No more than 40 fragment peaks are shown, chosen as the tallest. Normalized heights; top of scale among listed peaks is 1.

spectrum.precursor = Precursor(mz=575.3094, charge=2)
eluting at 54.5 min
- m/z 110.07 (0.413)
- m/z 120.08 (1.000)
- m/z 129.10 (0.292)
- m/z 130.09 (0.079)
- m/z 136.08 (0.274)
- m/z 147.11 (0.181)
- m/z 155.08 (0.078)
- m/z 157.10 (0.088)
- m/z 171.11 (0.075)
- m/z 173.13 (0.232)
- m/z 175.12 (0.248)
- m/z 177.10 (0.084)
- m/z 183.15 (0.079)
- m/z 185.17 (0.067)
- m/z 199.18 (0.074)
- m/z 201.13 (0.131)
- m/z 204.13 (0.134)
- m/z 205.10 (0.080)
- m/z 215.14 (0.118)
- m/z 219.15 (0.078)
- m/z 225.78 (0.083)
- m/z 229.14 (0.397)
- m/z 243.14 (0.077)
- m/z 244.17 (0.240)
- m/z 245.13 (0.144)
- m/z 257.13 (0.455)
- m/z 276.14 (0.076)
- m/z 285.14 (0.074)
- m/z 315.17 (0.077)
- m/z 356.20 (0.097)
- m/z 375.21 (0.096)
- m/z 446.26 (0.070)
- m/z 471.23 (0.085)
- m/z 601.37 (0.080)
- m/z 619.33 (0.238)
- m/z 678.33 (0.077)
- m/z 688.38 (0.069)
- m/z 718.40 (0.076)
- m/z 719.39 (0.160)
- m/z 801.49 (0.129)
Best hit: VGFQVPFMPK
How sure: secure
Next best: -
Modified residues: none
Elemental formula: C56H84N12O12S
Monoisotopic mass: 1148.6052 Da
Precursor error: -0.9 ppm
Explained intensity: 35%
Neutral mass: 1148.604 Da
Stretches of unproven order: V1-G2, F3-Q4, P6-F7
Interpreted peaks: immonium F = 120.08 | a2 = 129.10 | y1-17 = 130.09 | y1 = 147.11 | b2 = 157.10 | y2 = 244.17 | y3 = 375.21 | y5 = 619.33 | y6 = 718.40

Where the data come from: Enzymatic digestion was performed using trypsin. Peptides were fragmented with HCD.